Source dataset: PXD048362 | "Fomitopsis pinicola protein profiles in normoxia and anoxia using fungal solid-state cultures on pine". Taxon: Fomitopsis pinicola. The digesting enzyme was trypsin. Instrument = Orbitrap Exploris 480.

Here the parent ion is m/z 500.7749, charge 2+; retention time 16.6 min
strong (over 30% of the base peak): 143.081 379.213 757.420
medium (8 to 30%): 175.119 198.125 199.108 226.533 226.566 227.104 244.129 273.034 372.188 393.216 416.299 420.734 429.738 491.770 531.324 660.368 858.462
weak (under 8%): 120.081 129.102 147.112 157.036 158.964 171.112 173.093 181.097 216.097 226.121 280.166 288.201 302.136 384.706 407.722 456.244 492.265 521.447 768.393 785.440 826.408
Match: AATPEDKIR - very strong
Mods: none | Chemical formula: C42H73N13O15 | Mass error: +0.3 ppm | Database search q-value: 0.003 | Cleavage: one end was not made by the enzyme
Peak labels:
y1	175.119
y2	288.201
y3	416.299
y4	531.324
y5	660.368
y6	757.420
y6(2+)	379.213
y7	858.462
y7(2+)	429.738
b2	143.081
b3	244.129
y7-H2O(2+)	420.734
b3-H2O	226.121
precursor-H2O(2+)	491.770
precursor-NH3(2+)	492.265
int TP-CO	171.112
int AT	173.093
int TP-H2O	181.097
int TP	199.108
int PE	227.104